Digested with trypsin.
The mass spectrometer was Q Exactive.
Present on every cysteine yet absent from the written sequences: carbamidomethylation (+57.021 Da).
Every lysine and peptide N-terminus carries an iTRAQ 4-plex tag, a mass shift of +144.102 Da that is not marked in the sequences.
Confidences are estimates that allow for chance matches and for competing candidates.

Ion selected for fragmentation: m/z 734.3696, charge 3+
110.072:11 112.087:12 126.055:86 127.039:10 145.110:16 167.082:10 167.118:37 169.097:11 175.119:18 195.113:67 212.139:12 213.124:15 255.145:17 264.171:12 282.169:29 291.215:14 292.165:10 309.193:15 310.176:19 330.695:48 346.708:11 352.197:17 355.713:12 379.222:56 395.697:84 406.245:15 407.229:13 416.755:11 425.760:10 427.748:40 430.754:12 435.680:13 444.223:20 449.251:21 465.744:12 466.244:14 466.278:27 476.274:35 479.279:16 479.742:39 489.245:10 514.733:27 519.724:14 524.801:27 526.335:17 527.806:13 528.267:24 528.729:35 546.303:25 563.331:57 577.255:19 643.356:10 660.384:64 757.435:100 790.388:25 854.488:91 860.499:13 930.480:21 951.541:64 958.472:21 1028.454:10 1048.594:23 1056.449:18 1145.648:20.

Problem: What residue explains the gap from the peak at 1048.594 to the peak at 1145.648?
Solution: A residue mass of 97.053, that of proline (P), matches the observed gap of 97.054.

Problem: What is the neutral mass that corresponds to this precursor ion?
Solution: Applying (m/z − 1.00728) × 3 yields 2200.087 Da.

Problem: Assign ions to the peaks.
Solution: [(757.435, "y7"), (854.488, "y8"), (395.697, "b5-H3PO4++"), (195.113, "internal-PP"), (660.384, "y6"), (951.541, "y9"), (563.331, "y5"), (379.222, "y7++"), (330.695, "y6++"), (427.748, "y8++"), (479.742, "b7-H3PO4++"), (167.118, "internal-PP-CO"), (528.729, "b7++"), (476.274, "y9++"), (282.169, "y5++"), (466.278, "y4"), (524.801, "y10++"), (790.388, "b5-H3PO4"), (546.303, "y5-NH3"), (528.267, "b8-H3PO4++"), (1048.594, "y10"), (958.472, "b7-H3PO4"), (449.251, "y4-NH3"), (444.223, "b6-H3PO4++"), (1145.648, "y11"), (577.255, "b8++"), (1056.449, "b7"), (175.119, "y1"), (352.197, "y3-NH3"), (526.335, "b3-H3PO4"), (255.145, "y2-NH3"), (145.110, "whole tag"), (519.724, "b7-H2O++"), (435.680, "b5-H2O++"), (112.087, "R-NH3 immonium"), (169.097, "internal-PA"), (1028.454, "a7"), (292.165, "internal-PPP"), (643.356, "y6-NH3")]

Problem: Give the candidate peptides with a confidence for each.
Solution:
  RRS[Phospho]PS[Phospho]PAPPPPPPPPPPR - 99%

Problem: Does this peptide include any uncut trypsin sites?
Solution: missed=2; after R1 and R2.

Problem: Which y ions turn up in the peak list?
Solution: y1, y4, y5, y6, y7, y8, y9, y10 and y11.

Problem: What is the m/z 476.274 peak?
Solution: Identity of m/z 476.274: y9++ - the last 9 residues (PPPPPPPPR), charge 2+.